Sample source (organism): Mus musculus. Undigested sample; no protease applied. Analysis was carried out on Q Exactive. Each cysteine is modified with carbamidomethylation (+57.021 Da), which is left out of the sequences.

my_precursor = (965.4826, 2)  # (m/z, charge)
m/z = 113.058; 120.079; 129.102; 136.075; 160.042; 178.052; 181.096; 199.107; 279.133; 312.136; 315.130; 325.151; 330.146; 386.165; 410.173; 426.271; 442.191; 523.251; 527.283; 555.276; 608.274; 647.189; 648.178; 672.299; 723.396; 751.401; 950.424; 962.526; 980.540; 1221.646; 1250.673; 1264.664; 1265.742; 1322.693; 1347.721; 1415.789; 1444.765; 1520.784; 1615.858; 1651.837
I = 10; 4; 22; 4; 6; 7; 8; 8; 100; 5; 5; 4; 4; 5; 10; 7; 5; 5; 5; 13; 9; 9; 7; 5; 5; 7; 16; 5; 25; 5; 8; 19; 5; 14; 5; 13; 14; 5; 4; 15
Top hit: KTPVPETNIPGSTPTMPY 0.90
Modified residues: none | Elemental formula: C86H136N20O28S | Theoretical neutral mass: 1928.9554 Da | Matched intensity: 60% | Bonds covered: 6 of 17 | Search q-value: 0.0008 | Protein: Receptor-interacting serine/threonine-protein kinase 1 (Ripk1, Q60855) | Stretches of unproven order: K1-V4, P5-I9, P10-S12, P14-T15, P17-Y18
Fragment assignments:
m/z 136.075: immonium Y
m/z 181.096: int. TP-H2O
m/z 199.107: int. TP
m/z 279.133: y2
m/z 312.136: int. PTM-H2O
m/z 330.146: int. PTM
m/z 410.173: y3
m/z 426.271: b4
m/z 442.191: int. PETN
m/z 555.276: int. PETNI
m/z 608.274: y5
m/z 950.424: y9
m/z 962.526: b9-H2O
m/z 980.540: b9
m/z 1221.646: b12
m/z 1322.693: b13
m/z 1520.784: b15
m/z 1651.837: b16